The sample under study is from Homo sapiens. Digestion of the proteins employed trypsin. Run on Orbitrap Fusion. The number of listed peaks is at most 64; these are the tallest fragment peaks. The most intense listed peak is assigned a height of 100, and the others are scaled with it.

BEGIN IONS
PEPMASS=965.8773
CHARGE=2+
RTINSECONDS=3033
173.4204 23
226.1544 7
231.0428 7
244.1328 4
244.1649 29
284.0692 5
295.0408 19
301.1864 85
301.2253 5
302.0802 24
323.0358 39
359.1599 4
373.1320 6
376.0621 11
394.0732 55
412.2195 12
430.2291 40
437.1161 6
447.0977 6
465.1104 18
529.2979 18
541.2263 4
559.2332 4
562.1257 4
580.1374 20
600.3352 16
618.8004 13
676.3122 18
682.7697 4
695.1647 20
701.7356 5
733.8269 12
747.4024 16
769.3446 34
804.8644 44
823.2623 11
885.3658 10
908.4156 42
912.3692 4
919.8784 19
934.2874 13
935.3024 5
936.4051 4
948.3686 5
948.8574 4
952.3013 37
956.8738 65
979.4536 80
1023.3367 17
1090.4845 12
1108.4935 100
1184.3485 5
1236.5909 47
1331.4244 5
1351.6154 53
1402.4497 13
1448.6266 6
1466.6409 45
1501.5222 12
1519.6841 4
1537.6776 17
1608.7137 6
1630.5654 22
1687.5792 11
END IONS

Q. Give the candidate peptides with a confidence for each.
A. C(+58.01)C(+58.01)AADDKEAC(+58.01)FAVEGPK [99%]

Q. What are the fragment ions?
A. 226.1544 [y2-H2O]; 244.1649 [y2]; 295.0408 [a2]; 301.1864 [y3]; 323.0358 [b2]; 373.1320 [internal AADD]; 376.0621 [b3-H2O]; 394.0732 [b3]; 412.2195 [y4-H2O]; 430.2291 [y4]; 437.1161 [a4]; 447.0977 [b4-H2O]; 465.1104 [b4]; 529.2979 [y5]; 562.1257 [b5-H2O]; 580.1374 [b5]; 600.3352 [y6]; 618.8004 [y11++]; 676.3122 [y12++]; 695.1647 [b6]; 701.7356 [b12++]; 733.8269 [y13++]; 747.4024 [y7]; 769.3446 [y14++]; 804.8644 [y15++]; 823.2623 [b7]; 885.3658 [y16++]; 908.4156 [y8]; 934.2874 [b8-H2O]; 952.3013 [b8]; 956.8738 [precursor-H2O++]; 979.4536 [y9]; 1023.3367 [b9]; 1090.4845 [y10-H2O]; 1108.4935 [y10]; 1184.3485 [b10]; 1236.5909 [y11]; 1331.4244 [b11]; 1351.6154 [y12]; 1402.4497 [b12]; 1448.6266 [y13-H2O]; 1466.6409 [y13]; 1501.5222 [b13]; 1519.6841 [y14-H2O]; 1537.6776 [y14]; 1608.7137 [y15]; 1630.5654 [b14]; 1687.5792 [b15]

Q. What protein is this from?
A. Albumin (ALB, P02769, Bos taurus), residues 581 to 597.